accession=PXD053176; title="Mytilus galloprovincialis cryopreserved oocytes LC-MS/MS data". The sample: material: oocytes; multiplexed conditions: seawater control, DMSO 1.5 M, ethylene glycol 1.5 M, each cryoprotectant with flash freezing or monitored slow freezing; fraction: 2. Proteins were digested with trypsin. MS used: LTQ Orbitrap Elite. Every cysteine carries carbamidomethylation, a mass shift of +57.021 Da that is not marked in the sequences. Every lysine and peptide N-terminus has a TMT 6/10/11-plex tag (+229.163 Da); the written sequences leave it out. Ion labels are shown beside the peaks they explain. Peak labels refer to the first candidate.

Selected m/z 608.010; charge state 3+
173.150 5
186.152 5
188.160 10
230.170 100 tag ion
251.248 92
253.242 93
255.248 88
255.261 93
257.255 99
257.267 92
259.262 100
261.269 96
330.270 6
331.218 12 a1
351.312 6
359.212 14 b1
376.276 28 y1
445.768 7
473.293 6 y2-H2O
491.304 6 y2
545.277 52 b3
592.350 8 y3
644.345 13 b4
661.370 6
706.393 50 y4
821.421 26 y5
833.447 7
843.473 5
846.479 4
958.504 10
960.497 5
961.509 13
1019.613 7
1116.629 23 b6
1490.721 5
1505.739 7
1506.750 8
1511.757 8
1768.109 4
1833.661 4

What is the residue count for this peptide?
It has 10 residues.

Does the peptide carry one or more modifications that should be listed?
Yes. Modification(s): deamidation on N6.

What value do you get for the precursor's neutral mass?
Applying (m/z − 1.00728) × 3 yields 1821.008 Da.

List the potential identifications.
EADVKN(+0.98)NTDK
Certainty: 99%

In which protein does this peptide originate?
Cytochrome b5 (MGAL_10B048882, A0A8B6BJ68), residues 7 to 16.

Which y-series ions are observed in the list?
y1, y2, y3, y4 and y5.

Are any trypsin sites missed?
Missed after K5; count 1.

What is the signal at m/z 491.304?
It is y2 at m/z 491.304: the last 2 residues (DK), charge 1+.